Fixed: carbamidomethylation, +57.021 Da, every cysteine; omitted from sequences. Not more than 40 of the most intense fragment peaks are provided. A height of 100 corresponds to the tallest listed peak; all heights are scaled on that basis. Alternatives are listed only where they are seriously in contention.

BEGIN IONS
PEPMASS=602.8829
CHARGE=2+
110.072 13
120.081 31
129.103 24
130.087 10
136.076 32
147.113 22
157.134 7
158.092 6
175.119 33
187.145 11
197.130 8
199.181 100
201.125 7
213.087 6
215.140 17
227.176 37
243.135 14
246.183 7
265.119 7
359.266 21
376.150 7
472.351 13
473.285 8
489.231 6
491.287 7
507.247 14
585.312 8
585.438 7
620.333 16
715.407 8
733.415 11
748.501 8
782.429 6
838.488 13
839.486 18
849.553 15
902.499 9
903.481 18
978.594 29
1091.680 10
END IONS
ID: LLETYLILVK, probability 99%
Precursor mass error: +2.8 ppm
Intensity explained: 67%
Bonds covered: 9 of 9
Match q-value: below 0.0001
Observed mass: 1203.751 Da
Order taken from the database: none
Marked peaks:
| m/z | ion |
|---|---|
| 199.18 | a2 |
| 227.18 | b2 |
| 136.08 | imm(Y) |
| 978.59 | y8 |
| 129.10 | y1-H2O |
| 147.11 | y1 |
| 359.27 | y3 |
| 215.14 | internal LE-CO |
| 620.33 | b5 |
| 849.55 | y7 |
| 243.14 | internal LE |
| 507.25 | internal LETY |
| 472.35 | y4 |
| 733.42 | b6 |
| 1091.68 | y9 |
| 130.09 | y1-NH3 |
| 715.41 | b6-H2O |
| 748.50 | y6 |
| 585.44 | y5 |
| 246.18 | y2 |
| 265.12 | internal TY |
| 491.29 | internal TYLI |

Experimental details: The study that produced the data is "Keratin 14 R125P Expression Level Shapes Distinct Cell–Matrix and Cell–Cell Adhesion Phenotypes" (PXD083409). Sample from Homo sapiens. Sample details: material: integrin adhesion complexes from keratinocytes; time: 72 h culture; extract: DTBP-crosslinked integrin adhesion complex isolation, in-gel trypsin digestion. The peptides come from proteins digested with trypsin. The instrument used was Q Exactive HF.